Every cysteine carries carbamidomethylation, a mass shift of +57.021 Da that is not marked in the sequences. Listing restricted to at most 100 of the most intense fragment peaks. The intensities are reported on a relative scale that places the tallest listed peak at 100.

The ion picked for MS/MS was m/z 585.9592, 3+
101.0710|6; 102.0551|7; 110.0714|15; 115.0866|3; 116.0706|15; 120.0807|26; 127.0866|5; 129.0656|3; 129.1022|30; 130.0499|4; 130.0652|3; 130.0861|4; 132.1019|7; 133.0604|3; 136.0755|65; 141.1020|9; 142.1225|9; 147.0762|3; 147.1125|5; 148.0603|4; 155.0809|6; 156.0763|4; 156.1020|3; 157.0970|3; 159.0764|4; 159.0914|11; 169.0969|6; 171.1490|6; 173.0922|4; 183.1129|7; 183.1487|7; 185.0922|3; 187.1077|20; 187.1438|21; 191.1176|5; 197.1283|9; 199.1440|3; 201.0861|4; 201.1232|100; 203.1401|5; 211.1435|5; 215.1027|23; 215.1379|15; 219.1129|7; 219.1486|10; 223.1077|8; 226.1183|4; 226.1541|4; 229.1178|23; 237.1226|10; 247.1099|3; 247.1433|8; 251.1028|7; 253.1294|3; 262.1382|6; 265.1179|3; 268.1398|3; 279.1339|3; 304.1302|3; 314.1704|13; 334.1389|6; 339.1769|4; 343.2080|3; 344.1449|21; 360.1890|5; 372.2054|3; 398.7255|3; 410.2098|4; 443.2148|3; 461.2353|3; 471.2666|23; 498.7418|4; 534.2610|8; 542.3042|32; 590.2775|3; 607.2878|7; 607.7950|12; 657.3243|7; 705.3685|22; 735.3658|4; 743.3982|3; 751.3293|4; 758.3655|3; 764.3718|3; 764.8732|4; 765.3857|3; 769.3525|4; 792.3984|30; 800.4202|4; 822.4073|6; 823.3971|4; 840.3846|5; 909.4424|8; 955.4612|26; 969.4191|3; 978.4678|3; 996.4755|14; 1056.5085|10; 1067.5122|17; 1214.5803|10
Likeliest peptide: DLDVVFASSSKCGKDK, almost certain
Molecular formula: C74H122N20O27S
Monoisotopic mass: 1754.8509 Da
Mass error: +2.8 ppm
Share of listed intensity explained: 38%
Protein match: Cation-independent mannose-6-phosphate receptor (IGF2R, P11717)
Stretches of unproven order: D1-L2, S10-K11, C12-K14
Fragment ions: 147.1125: y1, 262.1382: y2, 607.2878: y5, 822.4073: y7, 909.4424: y8, 996.4755: y9, 498.7418: y9²⁺, 1067.5122: y10, 534.2610: y10²⁺, 1214.5803: y11, 607.7950: y11²⁺, 657.3243: y12²⁺, 764.3718: y14²⁺, 229.1178: b2, 344.1449: b3, 443.2148: b4, 129.1022: y1-H2O, 130.0861: y1-NH3, 187.1077: y3-NH3²⁺, 978.4678: y9-H2O, 201.1232: a2, 314.1704: internal-DVV, 461.2353: internal-DVVF, 120.0807: Imm-F, 764.8732: y14²⁺+i

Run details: The sample was prepared from Homo sapiens. Experimental condition: strain: EBV-transformed B-lymphoblastoid cell line; material: cells; medium: RPMI with 10% fetal calf serum; extract: HLA-DQ bound peptides, anti-DQ affinity purification and acid elution; method: nano-LC C18, Q Exactive data-dependent acquisition, positive mode. Fragmented using HCD.